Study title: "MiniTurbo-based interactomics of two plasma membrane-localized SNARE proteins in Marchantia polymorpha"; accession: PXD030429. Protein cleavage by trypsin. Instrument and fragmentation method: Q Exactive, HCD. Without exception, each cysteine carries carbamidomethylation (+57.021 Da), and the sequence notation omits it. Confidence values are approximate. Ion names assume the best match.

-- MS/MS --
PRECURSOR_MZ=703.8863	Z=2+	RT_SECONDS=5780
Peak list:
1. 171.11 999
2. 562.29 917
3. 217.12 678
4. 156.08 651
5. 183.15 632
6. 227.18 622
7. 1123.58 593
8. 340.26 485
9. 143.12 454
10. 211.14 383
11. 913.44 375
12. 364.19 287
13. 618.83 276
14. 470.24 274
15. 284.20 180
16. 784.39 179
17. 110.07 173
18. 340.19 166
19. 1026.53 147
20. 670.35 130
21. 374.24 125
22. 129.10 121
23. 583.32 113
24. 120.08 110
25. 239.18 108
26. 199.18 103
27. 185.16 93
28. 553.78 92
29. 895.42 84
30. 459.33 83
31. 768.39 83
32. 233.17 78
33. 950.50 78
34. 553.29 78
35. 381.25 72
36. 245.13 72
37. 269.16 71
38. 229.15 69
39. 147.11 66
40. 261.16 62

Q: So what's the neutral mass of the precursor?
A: 1405.758 Da, from (m/z − 1.00728) × 2.

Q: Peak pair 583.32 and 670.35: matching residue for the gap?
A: Peak-to-peak difference 87.03; matches serine (S), residue mass 87.03.

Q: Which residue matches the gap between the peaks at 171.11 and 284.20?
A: Subtraction gives 113.09, which matches the residue mass of leucine or isoleucine (L/I) (113.08).

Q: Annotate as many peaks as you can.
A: 156.08 is y1, 269.16 is y2, 470.24 is y5, 583.32 is y6, 670.35 is y7, 784.39 is y8, 913.44 is y9, 1026.53 is y10, 1123.58 is y11, 562.29 is y11^2, 618.83 is y12^2, 171.11 is b2, 284.20 is b3, 381.25 is b4, 895.42 is y9-H2O, 553.29 is y11-H2O^2, 553.78 is y11-NH3^2, 143.12 is a2, 183.15 is int LP-CO, 211.14 is int LP, 340.19 is int PIE, 110.07 is imm H

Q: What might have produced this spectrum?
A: AVLPIENSLGGSIH, 0.99

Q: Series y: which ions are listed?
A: y1, y2, y5, y6, y7, y8, y9, y10, y11 and y12.

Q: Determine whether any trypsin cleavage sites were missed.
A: No site was missed.

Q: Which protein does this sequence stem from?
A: arogenate dehydratase (AXG93_868s1220, A0A176VK31), residues 194 to 207 (shared; other genes: 3).

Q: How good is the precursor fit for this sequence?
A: Using the theoretical m/z of 703.8855, one obtains an error of +1.1 ppm.